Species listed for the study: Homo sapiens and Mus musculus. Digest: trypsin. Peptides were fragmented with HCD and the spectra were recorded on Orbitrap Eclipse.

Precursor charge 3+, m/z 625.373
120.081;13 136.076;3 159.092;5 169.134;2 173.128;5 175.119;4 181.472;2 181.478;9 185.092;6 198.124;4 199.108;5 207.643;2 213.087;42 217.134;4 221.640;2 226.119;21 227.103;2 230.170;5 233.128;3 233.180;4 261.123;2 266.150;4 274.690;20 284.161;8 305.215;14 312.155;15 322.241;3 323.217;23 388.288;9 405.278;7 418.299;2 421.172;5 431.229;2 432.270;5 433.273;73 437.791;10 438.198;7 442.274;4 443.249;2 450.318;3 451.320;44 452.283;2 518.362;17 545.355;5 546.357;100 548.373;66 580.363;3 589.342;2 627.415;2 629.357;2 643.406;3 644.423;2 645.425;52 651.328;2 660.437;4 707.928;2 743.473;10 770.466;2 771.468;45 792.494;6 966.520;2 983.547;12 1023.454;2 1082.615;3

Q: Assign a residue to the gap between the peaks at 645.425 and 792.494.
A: Observed 147.069, residue mass 147.068, matched to phenylalanine (F).

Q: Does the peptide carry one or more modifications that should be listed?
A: Yes: a TMTpro tag on the N-terminus and a TMTpro tag on K11.

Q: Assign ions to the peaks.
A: y1+ 451.320 | y2+ 548.373 | y2++ 274.690 | y3+ 645.425 | y3++ 323.217 | y4+ 792.494 | b1+ 433.273 | b2+ 546.357 | b3+ 643.406 | b4+ 771.468 | b6+ 983.547 | b7+ 1082.615 | y3-H2O+ 627.415 | b6-NH3+ 966.520 | a1+ 405.278 | a2+ 518.362 | a4+ 743.473 | int. PD-CO 185.092 | int. PQ-CO 198.124 | int. PD 213.087 | int. PQ 226.119 | int. PDV 312.155 | int. PQPD 438.198 | F immonium 120.081 | whole tag 305.215

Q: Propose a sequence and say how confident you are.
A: (+304.21)-QIPQPDVFPPK(+304.21) (confidence 99%)

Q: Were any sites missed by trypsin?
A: No missed cleavages.

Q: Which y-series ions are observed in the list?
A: y1, y2, y3 and y4.